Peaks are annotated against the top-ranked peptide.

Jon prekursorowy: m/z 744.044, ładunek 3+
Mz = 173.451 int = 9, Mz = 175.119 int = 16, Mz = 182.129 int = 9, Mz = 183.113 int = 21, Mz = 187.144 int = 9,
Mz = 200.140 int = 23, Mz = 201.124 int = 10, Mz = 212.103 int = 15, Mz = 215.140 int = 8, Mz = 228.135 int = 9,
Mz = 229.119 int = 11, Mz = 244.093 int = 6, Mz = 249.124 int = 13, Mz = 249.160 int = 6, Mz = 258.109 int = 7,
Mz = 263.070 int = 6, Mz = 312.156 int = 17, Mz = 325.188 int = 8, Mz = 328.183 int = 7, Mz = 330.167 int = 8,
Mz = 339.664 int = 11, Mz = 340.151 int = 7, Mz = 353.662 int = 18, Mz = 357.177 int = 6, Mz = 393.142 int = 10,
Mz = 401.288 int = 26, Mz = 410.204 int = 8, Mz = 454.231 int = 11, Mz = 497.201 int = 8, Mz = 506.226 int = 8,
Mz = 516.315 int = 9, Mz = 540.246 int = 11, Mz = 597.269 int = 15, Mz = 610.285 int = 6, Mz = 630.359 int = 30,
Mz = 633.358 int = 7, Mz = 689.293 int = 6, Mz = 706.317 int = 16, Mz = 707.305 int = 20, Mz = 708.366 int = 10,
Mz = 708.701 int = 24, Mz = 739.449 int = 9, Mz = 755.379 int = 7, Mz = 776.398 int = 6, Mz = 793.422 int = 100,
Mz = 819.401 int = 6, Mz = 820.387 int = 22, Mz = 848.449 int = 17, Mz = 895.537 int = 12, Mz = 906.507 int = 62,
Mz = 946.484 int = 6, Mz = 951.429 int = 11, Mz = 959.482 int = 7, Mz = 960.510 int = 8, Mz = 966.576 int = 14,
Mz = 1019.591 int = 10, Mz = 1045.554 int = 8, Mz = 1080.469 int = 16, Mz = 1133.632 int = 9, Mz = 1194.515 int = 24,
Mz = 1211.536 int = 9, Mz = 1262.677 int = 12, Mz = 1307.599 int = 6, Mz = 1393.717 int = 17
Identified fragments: 175.119: y1 | 401.288: y3 | 516.315: y4 | 630.359: y5 | 793.422: y6 | 906.507: y7 | 1019.591: y8 | 1133.632: y9 | 1262.677: y10 | 1393.717: y11 | 228.135: b2 | 357.177: b3 | 1211.536: b10 | 776.398: y6-NH3 | 340.151: b3-NH3 | 706.317: b6-H2O | 707.305: b6-NH3 | 353.662: b6-H2O^2 | 819.401: b7-H2O | 820.387: b7-NH3 | 410.204: b7-H2O^2 | 951.429: b8-NH3 | 1080.469: b9-NH3 | 540.246: b9-H2O^2 | 1194.515: b10-NH3 | 597.269: b10-H2O^2 | 1307.599: b11-NH3 | 200.140: a2 | 201.124: int. VE-CO | 229.119: int. VE | 244.093: int. EN | 393.142: int. YND | 497.201: int. EETH | 506.226: int. IYND
Putative peptide: QVEETHIMENIIYNDLIR
How sure: 99%
Modified residues: none
Chemical formula: C97H156N26O32S
Calculated mass: 2229.1100 Da
Explained intensity: 65%
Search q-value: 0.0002
From protein: ATPase (HMPREF0397_1994, D5RFK9)
Protein positions: 332-349

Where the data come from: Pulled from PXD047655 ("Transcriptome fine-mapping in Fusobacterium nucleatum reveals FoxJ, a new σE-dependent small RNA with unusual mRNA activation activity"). The sample originates from Fusobacterium nucleatum subsp. nucleatum ATCC 23726. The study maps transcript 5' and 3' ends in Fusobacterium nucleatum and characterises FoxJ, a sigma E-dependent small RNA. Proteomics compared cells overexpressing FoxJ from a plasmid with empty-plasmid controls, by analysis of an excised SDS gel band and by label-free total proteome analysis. Sample details: strain: ATCC 23726; material: cells; genome: NZ_CP028109.1. Protease for the digest: trypsin. The mass spectrometer used was Orbitrap Fusion, with HCD as the fragmentation method.